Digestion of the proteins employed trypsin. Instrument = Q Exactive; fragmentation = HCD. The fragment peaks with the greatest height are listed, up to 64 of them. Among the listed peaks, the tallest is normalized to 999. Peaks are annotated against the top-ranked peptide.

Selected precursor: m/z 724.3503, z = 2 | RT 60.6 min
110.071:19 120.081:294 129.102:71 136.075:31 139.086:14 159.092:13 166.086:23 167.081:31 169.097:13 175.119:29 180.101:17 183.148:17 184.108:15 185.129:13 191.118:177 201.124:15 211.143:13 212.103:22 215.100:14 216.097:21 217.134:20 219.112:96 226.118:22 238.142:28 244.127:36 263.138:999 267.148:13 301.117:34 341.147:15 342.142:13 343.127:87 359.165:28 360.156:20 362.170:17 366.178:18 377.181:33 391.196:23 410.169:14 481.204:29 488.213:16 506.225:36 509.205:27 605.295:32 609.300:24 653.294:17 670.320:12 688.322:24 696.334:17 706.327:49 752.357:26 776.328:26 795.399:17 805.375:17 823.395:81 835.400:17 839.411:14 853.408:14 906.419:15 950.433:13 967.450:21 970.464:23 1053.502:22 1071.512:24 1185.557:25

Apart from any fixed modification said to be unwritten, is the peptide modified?
None to report.

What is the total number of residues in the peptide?
Residues: 12.

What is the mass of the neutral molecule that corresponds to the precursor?
1446.686 Da = 2 × (m/z − 1.00728).

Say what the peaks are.
mz,ion
166.086,y1 +F
263.138,y2 +P
377.181,y3 +N
219.112,b2 +AF
366.178,b3 +F
481.204,b4 +D
609.300,b5 +K
823.395,b7 +DV
970.464,b8 +F
1071.512,b9 +T
1185.557,b10 +N
360.156,y3-NH3
1053.502,b9-H2O
191.118,a2
795.399,a7
184.108,internal NP-CO
212.103,internal NP
215.100,internal DV
216.097,internal TN
244.127,internal DK
362.170,internal DVF
391.196,internal FDK
410.169,internal FFD
506.225,internal FDKD
120.081,immonium F

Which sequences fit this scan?
AFFDKDVFTNPF
Conf.: very strong